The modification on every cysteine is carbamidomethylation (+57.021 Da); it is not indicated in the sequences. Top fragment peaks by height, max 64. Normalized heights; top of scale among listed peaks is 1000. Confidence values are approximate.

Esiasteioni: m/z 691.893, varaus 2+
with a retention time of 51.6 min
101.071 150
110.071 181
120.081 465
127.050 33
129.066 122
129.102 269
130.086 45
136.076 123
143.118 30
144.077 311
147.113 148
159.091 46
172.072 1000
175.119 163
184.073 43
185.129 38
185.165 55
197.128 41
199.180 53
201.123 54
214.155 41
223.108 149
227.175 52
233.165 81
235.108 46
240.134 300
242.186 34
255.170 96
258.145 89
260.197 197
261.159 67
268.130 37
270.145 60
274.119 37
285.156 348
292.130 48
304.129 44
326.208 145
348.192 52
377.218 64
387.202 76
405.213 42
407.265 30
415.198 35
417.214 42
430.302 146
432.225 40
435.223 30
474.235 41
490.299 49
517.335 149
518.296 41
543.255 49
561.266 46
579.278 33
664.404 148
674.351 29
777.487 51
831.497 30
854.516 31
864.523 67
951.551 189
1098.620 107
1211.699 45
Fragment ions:
147.113 y1
260.197 y2
430.302 y4
517.335 y5
664.404 y6
777.487 y7
864.523 y8
951.551 y9
1098.620 y10
1211.699 y11
172.072 b1
285.156 b2
432.225 b3
129.102 y1-H2O
130.086 y1-NH3
242.186 y2-H2O
268.130 b2-NH3
415.198 b3-NH3
144.077 a1
199.180 internal-IL-CO
201.123 internal-SL
227.175 internal-IL
233.165 internal-LF-CO
235.108 internal-FS
240.134 internal-SGI-H2O
258.145 internal-SGI
261.159 internal-LF
274.119 internal-FSG-H2O
292.130 internal-FSG
348.192 internal-LFS
405.213 internal-LFSG
435.223 internal-LFSS
101.071 imm(Q)
120.081 imm(F)
Best candidate: [Carbamyl]-QLFSSLFSGILK - 99%
Chemical formula: C65H103N15O18 | Calculated monoisotopic mass: 1381.7606 Da

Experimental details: Source species: Homo sapiens. Enzyme used for proteolysis: trypsin. Precursors were fragmented using HCD.